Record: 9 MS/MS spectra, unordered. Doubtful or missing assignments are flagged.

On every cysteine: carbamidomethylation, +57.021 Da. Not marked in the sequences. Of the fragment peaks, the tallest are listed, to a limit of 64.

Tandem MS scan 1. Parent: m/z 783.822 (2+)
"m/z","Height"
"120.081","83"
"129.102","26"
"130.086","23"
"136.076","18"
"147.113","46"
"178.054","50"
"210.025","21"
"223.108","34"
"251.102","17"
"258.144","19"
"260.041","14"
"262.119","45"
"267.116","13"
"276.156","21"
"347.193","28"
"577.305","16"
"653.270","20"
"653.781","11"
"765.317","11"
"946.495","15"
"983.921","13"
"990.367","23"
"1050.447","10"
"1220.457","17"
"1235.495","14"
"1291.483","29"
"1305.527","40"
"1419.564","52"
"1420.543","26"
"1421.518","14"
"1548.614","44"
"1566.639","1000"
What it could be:
1) FNADEFEDMVAEK + a sodium ion in place of a proton (+21.982 Da) (site open) [90%]
From protein: Large ribosomal subunit protein uL16 (RPL10, P27635) | Observed mass: 1565.629 Da
Ions assigned: 147.113: y1, 276.156: y2, 347.193: y3, 577.305: y5, 1305.527: y11, 653.270: y11²⁺, 1419.564: y12, 262.119: b2, 1220.457: b10, 1291.483: b11, 1420.543: b12, 129.102: y1-H2O, 130.086: y1-NH3, 258.144: y2-H2O, 1566.639: prec, 120.081: immonium F

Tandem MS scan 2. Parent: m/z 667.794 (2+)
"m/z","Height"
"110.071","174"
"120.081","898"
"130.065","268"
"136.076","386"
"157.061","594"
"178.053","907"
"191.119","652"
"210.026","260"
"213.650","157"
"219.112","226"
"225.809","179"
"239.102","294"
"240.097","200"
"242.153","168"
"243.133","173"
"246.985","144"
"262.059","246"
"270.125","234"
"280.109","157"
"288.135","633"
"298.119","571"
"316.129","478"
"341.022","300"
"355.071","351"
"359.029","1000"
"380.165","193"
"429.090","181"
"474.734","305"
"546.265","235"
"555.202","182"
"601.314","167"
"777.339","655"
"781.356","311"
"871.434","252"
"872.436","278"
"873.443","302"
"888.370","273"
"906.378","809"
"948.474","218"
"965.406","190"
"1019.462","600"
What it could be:
1) EWIECAHGIGY [99%]
PTMs: only the fixed ones | Backbone bonds with an ion: 5 of 10 | From protein: NADH dehydrogenase [ubiquinone] iron-sulfur protein 5 (NDUFS5, O43920) | Observed mass: 1333.573 Da
Ions assigned: 239.102: y2, 546.265: y5, 777.339: y7, 906.378: y8, 1019.462: y9, 316.129: b2, 888.370: y8-H2O, 298.119: b2-H2O, 288.135: a2, 110.071: immonium H, 136.076: immonium Y

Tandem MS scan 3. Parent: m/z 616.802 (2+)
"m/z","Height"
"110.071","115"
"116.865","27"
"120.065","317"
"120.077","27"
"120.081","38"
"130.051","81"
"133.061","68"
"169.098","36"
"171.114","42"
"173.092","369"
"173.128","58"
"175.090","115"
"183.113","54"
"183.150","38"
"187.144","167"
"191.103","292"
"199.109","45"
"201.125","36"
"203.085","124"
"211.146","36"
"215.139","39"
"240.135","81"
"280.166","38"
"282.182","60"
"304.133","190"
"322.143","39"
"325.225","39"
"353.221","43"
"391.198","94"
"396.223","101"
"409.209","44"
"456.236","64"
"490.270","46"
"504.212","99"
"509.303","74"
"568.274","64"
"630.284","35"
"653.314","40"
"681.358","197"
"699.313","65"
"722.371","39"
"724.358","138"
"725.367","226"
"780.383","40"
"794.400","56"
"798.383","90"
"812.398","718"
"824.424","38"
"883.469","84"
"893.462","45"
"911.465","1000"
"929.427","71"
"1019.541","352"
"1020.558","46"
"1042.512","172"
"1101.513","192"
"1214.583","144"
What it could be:
1) LPAAGVGDMVMAT [99%]
PTMs: none | Backbone bonds with an ion: 9 of 12 | From protein: Large ribosomal subunit protein uL14 (RPL23, P62829) | Observed mass: 1231.589 Da
Ions assigned: 120.065: y1, 191.103: y2, 322.143: y3, 211.146: b2, 282.182: b3, 353.221: b4, 509.303: b6, 681.358: b8, 812.398: b9, 911.465: b10, 1042.512: b11, 173.092: y2-H2O, 304.133: y3-H2O, 1101.513: y12-H2O, 893.462: b10-H2O, 183.150: a2, 325.225: a4, 883.469: a10, 169.098: internal-PA, 175.090: internal-MA-CO, 203.085: internal-MA, 240.135: internal-PAA, 396.223: internal-PAAGV

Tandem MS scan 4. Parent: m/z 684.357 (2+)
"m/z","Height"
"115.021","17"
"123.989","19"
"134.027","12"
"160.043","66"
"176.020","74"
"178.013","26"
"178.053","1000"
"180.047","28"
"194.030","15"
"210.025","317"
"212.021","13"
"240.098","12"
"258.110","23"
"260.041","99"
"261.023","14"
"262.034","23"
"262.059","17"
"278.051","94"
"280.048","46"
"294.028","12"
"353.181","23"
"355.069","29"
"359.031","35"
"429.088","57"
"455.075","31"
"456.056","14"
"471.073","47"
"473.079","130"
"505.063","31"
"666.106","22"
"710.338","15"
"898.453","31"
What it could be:
1) EQIVPKPEEEVA [60%]
Observed mass: 1366.699 Da
Ions assigned: 898.453: y8, 258.110: b2, 240.098: b2-H2O, 353.181: b3-H2O

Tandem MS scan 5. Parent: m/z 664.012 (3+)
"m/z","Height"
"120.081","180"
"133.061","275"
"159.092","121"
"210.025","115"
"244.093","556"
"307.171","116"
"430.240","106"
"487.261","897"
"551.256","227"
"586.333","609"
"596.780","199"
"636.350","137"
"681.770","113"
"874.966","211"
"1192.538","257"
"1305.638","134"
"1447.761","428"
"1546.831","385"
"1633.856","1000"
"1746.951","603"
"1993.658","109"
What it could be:
1) DQLSVLENGVDIVVGTPGR and a sodium ion in place of a proton (+21.982 Da), position not fixed by the fragments [90%]
From protein: ATP-dependent RNA helicase DDX1 (DDX1, Q92499) | Observed mass: 1989.014 Da
Ions assigned: 430.240: y4, 487.261: y5, 586.333: y6, 1447.761: y14, 1546.831: y15, 1633.856: y16, 1746.951: y17, 244.093: b2, 1192.538: b11, 1305.638: b12

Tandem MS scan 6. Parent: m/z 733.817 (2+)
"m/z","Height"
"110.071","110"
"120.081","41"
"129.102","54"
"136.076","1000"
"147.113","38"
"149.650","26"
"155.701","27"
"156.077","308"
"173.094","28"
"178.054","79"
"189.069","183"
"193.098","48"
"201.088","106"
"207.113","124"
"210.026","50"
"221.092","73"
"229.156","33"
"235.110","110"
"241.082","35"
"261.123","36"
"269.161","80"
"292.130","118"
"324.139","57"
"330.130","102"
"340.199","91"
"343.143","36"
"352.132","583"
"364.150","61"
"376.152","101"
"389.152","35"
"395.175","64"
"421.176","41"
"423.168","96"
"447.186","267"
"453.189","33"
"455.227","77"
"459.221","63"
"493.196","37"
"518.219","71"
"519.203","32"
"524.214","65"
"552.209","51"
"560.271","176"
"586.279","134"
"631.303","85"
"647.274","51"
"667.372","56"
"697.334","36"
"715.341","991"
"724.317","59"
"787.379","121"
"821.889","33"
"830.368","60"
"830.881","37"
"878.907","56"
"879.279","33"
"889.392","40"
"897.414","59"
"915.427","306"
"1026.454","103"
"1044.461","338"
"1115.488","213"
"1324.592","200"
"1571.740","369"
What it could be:
1) MGYAEEAPYDAIH [99%]
PTMs: none | Backbone bonds with an ion: 9 of 12 | From protein: Protein-L-isoaspartate(D-aspartate) O-methyltransferase (PCMT1, P22061) | Observed mass: 1465.619 Da
Ions assigned: 156.077: y1, 269.161: y2, 340.199: y3, 455.227: y4, 715.341: y6, 915.427: y8, 1044.461: y9, 1115.488: y10, 189.069: b2, 352.132: b3, 423.168: b4, 552.209: b5, 697.334: y6-H2O, 897.414: y8-H2O, 1026.454: y9-H2O, 324.139: a3, 395.175: a4, 524.214: a5, 173.094: internal-AE-CO, 193.098: internal-GY-CO, 201.088: internal-AE, 207.113: internal-YA-CO, 221.092: internal-GY, 235.110: internal-YA, 261.123: internal-PY, 292.130: internal-GYA, 330.130: internal-AEE, 364.150: internal-YAE, 376.152: internal-PYD, 447.186: internal-APYD, 493.196: internal-YAEE, 560.271: internal-PYDAI, 110.071: immonium H, 136.076: immonium Y

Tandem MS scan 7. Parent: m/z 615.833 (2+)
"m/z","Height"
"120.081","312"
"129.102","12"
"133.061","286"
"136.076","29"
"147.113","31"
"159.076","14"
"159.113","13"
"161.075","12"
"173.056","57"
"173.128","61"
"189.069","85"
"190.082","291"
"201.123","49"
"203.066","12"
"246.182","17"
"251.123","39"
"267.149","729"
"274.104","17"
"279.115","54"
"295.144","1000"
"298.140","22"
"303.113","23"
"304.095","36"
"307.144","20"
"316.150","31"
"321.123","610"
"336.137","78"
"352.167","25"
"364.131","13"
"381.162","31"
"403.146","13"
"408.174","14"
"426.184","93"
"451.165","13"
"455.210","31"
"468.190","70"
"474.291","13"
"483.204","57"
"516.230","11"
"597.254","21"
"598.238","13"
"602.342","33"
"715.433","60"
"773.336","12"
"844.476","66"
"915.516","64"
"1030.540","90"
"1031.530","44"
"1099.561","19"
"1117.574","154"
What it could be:
1) ISDAELQEVVK [90%]
PTMs: none | Backbone bonds with an ion: 8 of 10 | From protein: Cell division cycle 5-like protein (CDC5L, Q99459) | Observed mass: 1229.651 Da
Ions assigned: 147.113: y1, 246.182: y2, 474.291: y4, 715.433: y6, 844.476: y7, 915.516: y8, 1030.540: y9, 1117.574: y10, 201.123: b2, 316.150: b3, 516.230: b5, 129.102: y1-H2O, 1099.561: y10-H2O, 298.140: b3-H2O, 173.128: a2

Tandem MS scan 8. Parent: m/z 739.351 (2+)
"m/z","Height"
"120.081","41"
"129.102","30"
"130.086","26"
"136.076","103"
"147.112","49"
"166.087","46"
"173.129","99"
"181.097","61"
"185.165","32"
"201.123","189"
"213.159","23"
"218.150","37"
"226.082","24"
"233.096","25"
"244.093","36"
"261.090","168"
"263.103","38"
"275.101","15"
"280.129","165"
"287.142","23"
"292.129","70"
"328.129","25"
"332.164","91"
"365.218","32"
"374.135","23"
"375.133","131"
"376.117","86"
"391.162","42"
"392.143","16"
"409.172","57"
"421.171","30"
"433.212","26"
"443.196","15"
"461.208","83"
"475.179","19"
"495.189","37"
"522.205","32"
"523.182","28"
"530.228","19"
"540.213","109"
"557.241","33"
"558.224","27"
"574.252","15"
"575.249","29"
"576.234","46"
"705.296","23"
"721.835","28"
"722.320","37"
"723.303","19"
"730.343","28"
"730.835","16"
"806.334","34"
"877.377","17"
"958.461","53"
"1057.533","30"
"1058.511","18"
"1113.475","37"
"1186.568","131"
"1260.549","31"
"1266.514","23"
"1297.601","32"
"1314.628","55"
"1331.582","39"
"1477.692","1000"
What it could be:
1) YQEVTNNLEFAK + a sodium ion in place of a proton (+21.982 Da) (site open) [90%]
From protein: Caprin-1 (CAPRIN1, Q14444) | Observed mass: 1476.687 Da
Ions assigned: 147.112: y1, 218.150: y2, 365.218: y3, 958.461: y8, 1057.533: y9, 1186.568: y10, 1314.628: y11, 292.129: b2, 421.171: b3, 1113.475: b9, 1260.549: b10, 1331.582: b11, 129.102: y1-H2O, 130.086: y1-NH3, 201.123: y2-NH3, 1297.601: y11-NH3, 275.101: b2-NH3, 730.343: prec-H2O²⁺, 730.835: prec-NH3²⁺, 1477.692: prec, 120.081: immonium F, 136.076: immonium Y

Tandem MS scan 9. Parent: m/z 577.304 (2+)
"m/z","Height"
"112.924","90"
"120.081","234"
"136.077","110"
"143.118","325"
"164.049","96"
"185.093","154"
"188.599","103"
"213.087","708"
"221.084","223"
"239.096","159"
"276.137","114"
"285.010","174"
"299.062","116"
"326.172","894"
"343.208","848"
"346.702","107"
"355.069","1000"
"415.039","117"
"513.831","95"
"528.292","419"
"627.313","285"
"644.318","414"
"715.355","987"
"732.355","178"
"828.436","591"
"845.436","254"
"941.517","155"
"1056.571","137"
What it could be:
1) PDLLAWDPAR [99%]
PTMs: none | Backbone bonds with an ion: 5 of 9 | From protein: E3 SUMO-protein ligase CBX4 (CBX4, O00257) | Observed mass: 1152.593 Da
Ions assigned: 343.208: y3, 644.318: y5, 715.355: y6, 828.436: y7, 941.517: y8, 213.087: b2, 326.172: b3, 185.093: a2

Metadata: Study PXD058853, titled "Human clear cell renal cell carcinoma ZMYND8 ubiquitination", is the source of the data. Species sampled: Homo sapiens. Digest: trypsin. The peptides were measured on LTQ Orbitrap Elite. The software merged each recognised isotope cluster into one peak at charge 1.